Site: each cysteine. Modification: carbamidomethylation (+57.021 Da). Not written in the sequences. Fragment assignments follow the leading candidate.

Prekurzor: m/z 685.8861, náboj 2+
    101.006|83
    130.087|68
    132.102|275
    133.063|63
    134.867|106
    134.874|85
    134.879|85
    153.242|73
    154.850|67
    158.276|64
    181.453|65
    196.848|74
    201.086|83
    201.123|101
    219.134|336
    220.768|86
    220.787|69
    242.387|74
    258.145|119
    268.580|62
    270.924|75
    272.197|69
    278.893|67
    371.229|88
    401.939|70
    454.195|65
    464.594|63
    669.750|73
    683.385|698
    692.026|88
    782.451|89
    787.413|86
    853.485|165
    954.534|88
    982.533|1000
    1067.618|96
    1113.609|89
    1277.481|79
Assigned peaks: 132.102: y(1), 201.086: internal AE, 201.123: y(2)-H2O, 219.134: y(2), 258.145: y(3)-H2O, 371.229: y(4)-H2O, 683.385: b(6), 782.451: b(7), 853.485: b(8), 954.534: a(9), 982.533: b(9)
Interpretation: GQRLLDVAELGSL
How sure: very high, 99%
Modifications: none; Precursor error: +0.8 ppm; Matched intensity: 60%; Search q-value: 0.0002; Protein match: Leucine-rich HEV glycoprotein (Lrg1, Q91XL1); Precursor neutral mass: 1369.758 Da

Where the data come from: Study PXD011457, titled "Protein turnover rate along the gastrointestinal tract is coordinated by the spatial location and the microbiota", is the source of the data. Derived from Mus musculus. Experimental condition: treatment: germ-free. Cleavage enzyme: trypsin. Fragmentation technique: HCD.